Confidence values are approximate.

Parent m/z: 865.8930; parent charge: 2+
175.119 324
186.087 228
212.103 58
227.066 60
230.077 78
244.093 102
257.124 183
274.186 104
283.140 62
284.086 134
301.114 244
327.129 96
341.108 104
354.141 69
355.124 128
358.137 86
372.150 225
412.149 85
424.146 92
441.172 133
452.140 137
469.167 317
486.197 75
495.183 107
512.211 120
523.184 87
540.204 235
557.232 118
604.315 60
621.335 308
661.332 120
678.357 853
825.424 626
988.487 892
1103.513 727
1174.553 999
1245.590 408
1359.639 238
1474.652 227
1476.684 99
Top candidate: AGQDNAADYFGPSYVR
Estimated probability: 99%
Lower-ranked matches: none close
Modifications: none | Molecular formula: C76H107N21O26 | Precursor mass error: +1.1 ppm | Intensity explained: 85% | Bonds covered: 11 of 15 | Protein match: Histidinol-phosphate aminotransferase (hisC, Q1LQH3) | Taxon: Cupriavidus metallidurans | Precursor neutral mass: 1729.771 Da
Peak identities: 175.119 is y1, 186.087 is GQ internal, 230.077 is DN internal, 244.093 is QD internal, 257.124 is b3, 274.186 is y2, 301.114 is GQD internal, 354.141 is b4-H2O, 355.124 is b4-NH3, 358.137 is QDN internal, 372.150 is b4, 469.167 is b5-NH3, 486.197 is b5, 540.204 is b6-NH3, 557.232 is b6, 621.335 is y5, 661.332 is y6-NH3, 678.357 is y6, 825.424 is y7, 988.487 is y8, 1103.513 is y9, 1174.553 is y10, 1245.590 is y11, 1359.639 is y12, 1474.652 is y13

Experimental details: Taxon: Cupriavidus metallidurans CH34. The sample: medium: Tris-buffered mineral salt medium with sodium gluconate. Proteolysis: trypsin. Mass spectrometer Orbitrap Exploris 480, fragmentation HCD.